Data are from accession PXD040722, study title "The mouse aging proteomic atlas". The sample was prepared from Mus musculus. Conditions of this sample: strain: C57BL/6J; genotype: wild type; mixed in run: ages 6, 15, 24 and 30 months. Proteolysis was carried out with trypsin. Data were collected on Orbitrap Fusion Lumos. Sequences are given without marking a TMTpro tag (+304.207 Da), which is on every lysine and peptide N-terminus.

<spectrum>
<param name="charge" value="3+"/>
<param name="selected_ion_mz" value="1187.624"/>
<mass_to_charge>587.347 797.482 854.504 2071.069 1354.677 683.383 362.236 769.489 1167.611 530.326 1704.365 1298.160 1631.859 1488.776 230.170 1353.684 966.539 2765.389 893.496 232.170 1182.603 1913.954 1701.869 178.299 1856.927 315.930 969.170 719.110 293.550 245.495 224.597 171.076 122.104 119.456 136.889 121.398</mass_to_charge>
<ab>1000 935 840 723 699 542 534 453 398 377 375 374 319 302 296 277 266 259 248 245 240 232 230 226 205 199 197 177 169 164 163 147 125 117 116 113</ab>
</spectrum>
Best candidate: GPAGPIGP[Oxidation]P[Oxidation]GPAGQP[Oxidation]GDKGEGGSP[Oxidation]GLP[Oxidation]GIAGPR
Assignment confidence: speculative
Other possibilities: GPAGPIGPP[Oxidation]GP[Oxidation]AGQP[Oxidation]GDKGEGGSP[Oxidation]GLP[Oxidation]GIAGPR [speculative]
The doubt is over which residue is modified.
Fragment annotation for the leading candidate: 171.076: GP[Oxidation] internal; 362.236: b1; 530.326: b3; 587.347: b4; 683.383: y7; 769.489: a6; 797.482: b6; 854.504: b7; 893.496: y16^2; 966.539: y10; 1167.611: y13; 1298.160: b23^2; 1353.684: y15; 1354.677: b24^2; 2071.069: y19; 2765.389: b25